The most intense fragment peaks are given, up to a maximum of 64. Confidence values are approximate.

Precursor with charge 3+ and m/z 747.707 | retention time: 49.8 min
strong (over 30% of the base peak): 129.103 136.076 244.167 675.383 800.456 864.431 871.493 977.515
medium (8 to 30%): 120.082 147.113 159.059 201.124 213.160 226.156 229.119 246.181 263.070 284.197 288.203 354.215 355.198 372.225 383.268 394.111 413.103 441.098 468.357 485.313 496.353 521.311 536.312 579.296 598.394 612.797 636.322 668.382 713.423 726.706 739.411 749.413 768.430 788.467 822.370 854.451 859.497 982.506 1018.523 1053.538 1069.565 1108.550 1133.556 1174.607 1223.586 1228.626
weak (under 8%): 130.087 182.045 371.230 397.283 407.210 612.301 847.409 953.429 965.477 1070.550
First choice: KMFTAGIDLMDM[Oxidation]ASDILQPK
Chance of being right: 99%
Chemical formula: C97H161N23O31S3
Monoisotopic mass: 2240.0891 Da
Bonds covered: 16 of 19
Taxon: Homo sapiens
Precursor neutral mass: 2240.099 Da
Order not fixed by the main ion series: K1-F3, T4-A5
Ion assignments: 147.11 -> y1 | 244.17 -> y2 | 372.23 -> y3 | 485.31 -> y4 | 598.39 -> y5 | 713.42 -> y6 | 800.46 -> y7 | 871.49 -> y8 | 1018.52 -> y9 | 1133.56 -> y10 | 407.21 -> b3 | 579.30 -> b5 | 636.32 -> b6 | 749.41 -> b7 | 864.43 -> b8 | 977.52 -> b9 | 1108.55 -> b10 | 1223.59 -> b11 | 612.30 -> b11²⁺ | 822.37 -> b15²⁺ | 129.10 -> y1-H2O | 130.09 -> y1-NH3 | 226.16 -> y2-H2O | 354.22 -> y3-H2O | 355.20 -> y3-NH3 | 1069.57 -> y10-CH4SO | 847.41 -> b8-NH3 | 201.12 -> internal ID-CO | 229.12 -> internal ID | 263.07 -> internal DM[Oxidation] | 394.11 -> internal MDM[Oxidation] | 120.08 -> Imm-F | 612.80 -> b11²⁺+i

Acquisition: Taxon: Homo sapiens. Fragmentation by HCD.